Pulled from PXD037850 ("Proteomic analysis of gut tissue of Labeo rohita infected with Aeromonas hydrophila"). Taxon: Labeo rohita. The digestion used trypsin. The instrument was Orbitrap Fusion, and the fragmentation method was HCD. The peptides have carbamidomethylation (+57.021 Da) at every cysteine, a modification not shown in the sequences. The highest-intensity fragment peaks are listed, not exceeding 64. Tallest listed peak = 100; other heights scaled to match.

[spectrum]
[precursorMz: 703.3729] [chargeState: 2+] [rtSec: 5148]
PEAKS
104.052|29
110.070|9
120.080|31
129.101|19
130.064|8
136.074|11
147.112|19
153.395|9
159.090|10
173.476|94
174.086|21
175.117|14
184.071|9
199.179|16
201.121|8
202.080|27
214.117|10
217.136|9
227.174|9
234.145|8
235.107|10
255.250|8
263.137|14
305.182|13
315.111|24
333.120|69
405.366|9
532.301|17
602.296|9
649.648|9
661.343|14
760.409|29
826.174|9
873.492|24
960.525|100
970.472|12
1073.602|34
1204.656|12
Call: NSMISLVENLASK
Estimated confidence: very strong, 99%
PTMs: none | Calculated mass: 1404.7283 Da | Matched intensity: 62% | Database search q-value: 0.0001 | Protein: Unconventional myosin-Id (ROHU_031326, A0A498LMR6) | Position in protein: 524-536 | Order not fixed by the main ion series: N1-S2, N9-L10
Peak identities: imm M (104.05); y1-18 (129.10); y1 (147.11); a2 (174.09); b2-18 (184.07); IS internal (201.12); b2 (202.08); y2 (234.15); y3 (305.18); b3-18 (315.11); b3 (333.12); y5 (532.30); y6 (661.34); y7 (760.41); y8 (873.49); y9 (960.53); b9-18 (970.47); y10 (1073.60); y11 (1204.66)